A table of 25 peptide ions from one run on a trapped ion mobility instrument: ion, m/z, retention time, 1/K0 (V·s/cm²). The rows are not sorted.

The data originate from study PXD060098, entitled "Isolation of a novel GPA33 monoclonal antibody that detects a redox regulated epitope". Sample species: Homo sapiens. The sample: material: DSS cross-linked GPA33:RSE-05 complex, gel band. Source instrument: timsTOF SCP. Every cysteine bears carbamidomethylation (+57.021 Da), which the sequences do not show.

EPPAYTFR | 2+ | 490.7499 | 31.7 min | 0.820
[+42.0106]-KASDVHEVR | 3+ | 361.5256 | 11.2 min | 0.722
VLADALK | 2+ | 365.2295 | 29.7 min | 0.721
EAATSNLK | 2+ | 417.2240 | 13.8 min | 0.761
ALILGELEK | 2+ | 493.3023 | 49.6 min | 0.843
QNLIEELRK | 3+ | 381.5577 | 38.2 min | 0.711
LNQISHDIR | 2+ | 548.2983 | 23.2 min | 0.901
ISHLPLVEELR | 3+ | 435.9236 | 49.4 min | 0.775
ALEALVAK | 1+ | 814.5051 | 34.3 min | 1.369
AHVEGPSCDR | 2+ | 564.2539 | 12.7 min | 0.841
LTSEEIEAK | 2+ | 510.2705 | 23.6 min | 0.840
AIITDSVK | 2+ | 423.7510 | 25.8 min | 0.785
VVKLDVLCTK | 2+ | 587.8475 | 39.8 min | 0.917
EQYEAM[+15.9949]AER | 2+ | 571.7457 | 15.9 min | 0.865
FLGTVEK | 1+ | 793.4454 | 28.1 min | 1.310
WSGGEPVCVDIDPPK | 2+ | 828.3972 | 48.6 min | 1.023
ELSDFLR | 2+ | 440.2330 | 45.1 min | 0.797
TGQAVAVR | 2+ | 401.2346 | 16.2 min | 0.760
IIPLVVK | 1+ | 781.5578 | 45.5 min | 1.345
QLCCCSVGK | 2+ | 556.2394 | 18.4 min | 0.865
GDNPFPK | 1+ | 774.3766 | 24.6 min | 1.288
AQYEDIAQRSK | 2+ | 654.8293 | 27.5 min | 0.952
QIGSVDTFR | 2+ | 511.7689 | 33.2 min | 0.833
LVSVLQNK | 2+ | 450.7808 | 32.4 min | 0.795
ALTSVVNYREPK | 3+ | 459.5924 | 33.0 min | 0.771